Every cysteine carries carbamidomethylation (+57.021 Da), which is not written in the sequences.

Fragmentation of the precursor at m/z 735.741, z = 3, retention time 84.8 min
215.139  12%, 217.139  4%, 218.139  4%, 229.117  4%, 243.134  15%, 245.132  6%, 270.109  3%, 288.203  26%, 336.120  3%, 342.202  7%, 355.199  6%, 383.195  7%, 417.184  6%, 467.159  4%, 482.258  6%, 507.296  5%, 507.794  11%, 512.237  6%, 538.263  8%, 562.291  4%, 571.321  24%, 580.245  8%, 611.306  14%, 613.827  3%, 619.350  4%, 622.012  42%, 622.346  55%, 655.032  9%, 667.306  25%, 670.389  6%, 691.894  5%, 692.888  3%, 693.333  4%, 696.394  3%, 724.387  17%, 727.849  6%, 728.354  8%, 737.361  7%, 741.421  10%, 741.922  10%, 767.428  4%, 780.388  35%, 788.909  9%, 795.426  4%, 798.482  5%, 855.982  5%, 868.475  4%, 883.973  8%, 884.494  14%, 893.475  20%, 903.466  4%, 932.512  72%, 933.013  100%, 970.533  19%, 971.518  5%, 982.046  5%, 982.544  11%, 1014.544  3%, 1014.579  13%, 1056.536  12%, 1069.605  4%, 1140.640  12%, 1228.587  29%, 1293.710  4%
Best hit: ELVPGDIVE[+14.0157]VAVGDKVPADIR, 0.85; alternatively something unlisted, 0.15
PTMs: methylation on E9
Molecular formula: C98H165N25O32
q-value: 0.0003
Observed mass: 2204.201 Da
Fragment annotation: 215.139 a2, 243.134 b2, 270.109 PGD internal, 288.203 y2, 342.202 b3, 383.195 PGDI internal, 482.258 PGDIV internal, 571.321 y5, 611.306 b6, 622.012 y18(3+), 622.346 y18(3+) M+1, 655.032 y19(3+), 670.389 y6, 691.894 y13(2+), 696.394 a7, 724.387 b7, 741.421 y14(2+), 741.922 y14(2+) M+1, 798.482 y7, 893.475 b18-NH3(2+), 932.512 y18(2+), 933.013 y18(2+) M+1, 970.533 y9, 982.046 y19(2+), 982.544 y19(2+) M+1, 1069.605 y10, 1140.640 y11

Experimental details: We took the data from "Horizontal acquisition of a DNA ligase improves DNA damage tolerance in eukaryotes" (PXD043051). Species of origin: Adineta vaga. Sample conditions: material: whole animal soluble protein extract. The proteins had been digested by trypsin. Acquisition was done on timsTOF Pro.